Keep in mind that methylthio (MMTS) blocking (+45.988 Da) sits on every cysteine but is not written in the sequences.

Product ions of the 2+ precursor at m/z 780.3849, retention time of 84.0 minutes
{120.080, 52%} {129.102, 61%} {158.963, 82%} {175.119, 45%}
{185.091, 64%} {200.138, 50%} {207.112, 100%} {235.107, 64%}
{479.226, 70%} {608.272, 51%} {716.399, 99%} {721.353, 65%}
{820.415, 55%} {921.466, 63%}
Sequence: SFTTTTTVLENM[Oxidation]AK
Posterior probability: 90%
PTMs: oxidation on M12 | Formula: C66H110N16O25S | Theoretical neutral mass: 1558.7549 Da | Precursor mass error: +0.2 ppm | Matched intensity: 68% | Bonds covered: 6 of 13 | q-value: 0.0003 | Protein: GTPase-activating protein BEM2/IPL2 (BEM2, P39960) | Protein positions: 1159-1172 | Measured neutral mass: 1558.755 Da | Stretches of unproven order: S1-F2, N11-K14
Peak labels:
{120.080, 52%} [imm(F)] {129.102, 61%} [y1-H2O] {158.963, 82%} [?] {175.119, 45%} [?]
{185.091, 64%} [?] {200.138, 50%} [y2-H2O] {207.112, 100%} [a2] {235.107, 64%} [b2]
{479.226, 70%} [y4] {608.272, 51%} [y5] {716.399, 99%} [?] {721.353, 65%} [y6]
{820.415, 55%} [y7] {921.466, 63%} [y8]

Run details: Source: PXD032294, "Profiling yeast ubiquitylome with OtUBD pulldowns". The specimen is from Saccharomyces cerevisiae. The enzyme used for digestion was trypsin. Acquisition was done on Q Exactive.